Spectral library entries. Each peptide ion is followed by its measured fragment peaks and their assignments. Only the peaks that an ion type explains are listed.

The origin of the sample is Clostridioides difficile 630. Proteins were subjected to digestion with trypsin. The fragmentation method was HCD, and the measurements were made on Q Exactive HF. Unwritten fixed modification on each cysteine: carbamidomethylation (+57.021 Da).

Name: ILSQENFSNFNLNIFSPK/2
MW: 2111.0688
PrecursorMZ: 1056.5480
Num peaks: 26
101.071 17 immonium Q
120.081 23 immonium F
129.102 58 y(1)-H2O
130.086 13 y(1)-NH3
147.112 19 y(1)
199.180 55 a(2)
216.097 39 internal SQ
226.156 20 y(2)-H2O
227.175 57 b(2)
244.094 12 internal EN
244.166 100 y(2)
327.130 10 internal SQE-H2O
331.198 62 y(3)
345.142 21 internal SQE
458.225 16 internal LSQE
478.269 70 y(4)
591.356 13 y(5)
705.388 54 y(6)
818.475 17 y(7)
932.510 49 y(8)
1079.575 46 y(9)
1193.625 19 y(10)
1280.674 93 y(11)
1427.734 44 y(12)
1541.766 39 y(13)
1670.813 18 y(14)
Match probability: 0.90

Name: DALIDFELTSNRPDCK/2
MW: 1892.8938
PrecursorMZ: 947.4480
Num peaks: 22
120.081 36 immonium F
129.103 36 y(1)-H2O
147.114 14 y(1)
159.076 14 a(2)
187.072 50 b(2)
300.155 100 b(3)
307.145 38 y(2)
342.202 11 internal LID
505.233 11 internal IDFE
675.331 9 b(6)
683.824 11 y(11)(2+)
741.339 11 y(12)(2+)
789.373 12 y(6)
797.881 12 y(13)(2+)
804.377 14 b(7)
876.396 37 y(7)
977.446 63 y(8)
1090.526 49 y(9)
1219.572 37 b(11)
1366.657 30 y(11)
1481.663 60 y(12)
1587.785 16 b(14)
Match probability: 0.90

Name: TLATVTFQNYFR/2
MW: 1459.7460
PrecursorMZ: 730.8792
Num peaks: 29
101.071 7 immonium Q
120.081 6 immonium F
136.076 5 immonium Y
155.081 2 internal AT-H2O
173.092 7 internal AT
173.128 7 internal TV-CO
175.120 12 y(1)
183.113 2 internal TV-H2O
187.144 100 a(2)
201.123 6 internal TV
215.139 52 b(2)
268.166 5 b(3)-H2O
286.177 13 b(3)
302.173 2 internal TVT
305.163 2 y(2)-NH3
369.214 16 b(4)-H2O
373.209 1 internal ATVT
387.224 5 b(4)
485.251 3 y(3)
599.293 11 y(4)
710.325 2 y(5)-NH3
727.353 18 y(5)
874.422 27 y(6)
958.437 2 y(7)-NH3
975.469 79 y(7)
1074.536 33 y(8)
1175.586 30 y(9)
1228.614 5 y(10)-H2O
1246.624 42 y(10)
Match probability: 0.99

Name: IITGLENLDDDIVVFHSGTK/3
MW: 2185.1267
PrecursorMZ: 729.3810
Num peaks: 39
102.056 3 immonium E
120.081 7 immonium F
129.102 16 y(1)-H2O
130.086 3 y(1)-NH3
143.117 11 internal GL-CO
147.113 7 y(1)
159.076 8 internal TG
171.113 8 internal GL
185.165 33 internal IV-CO
199.181 100 a(2)
200.139 3 internal NL-CO
201.123 10 internal LD-CO
213.160 19 internal IV
215.139 10 internal IT
227.176 25 b(2)
228.134 3 internal NL
229.118 11 internal LD
243.134 9 internal LE
244.093 8 internal EN
254.149 3 internal ITG-H2O
272.160 16 internal ITG
300.156 10 internal GLE
305.180 7 y(3)
346.087 3 internal DDD
357.175 4 internal LEN
384.204 3 internal VFH
385.245 7 b(4)
392.215 24 y(4)
511.263 3 y(5)-H2O
529.273 29 y(5)
658.326 3 y(6)-H2O
676.343 45 y(6)
775.411 43 y(7)
874.477 39 y(8)
987.564 9 y(9)
1102.583 10 y(10)
1217.616 14 y(11)
1332.644 30 y(12)
1445.726 12 y(13)
Match probability: 0.99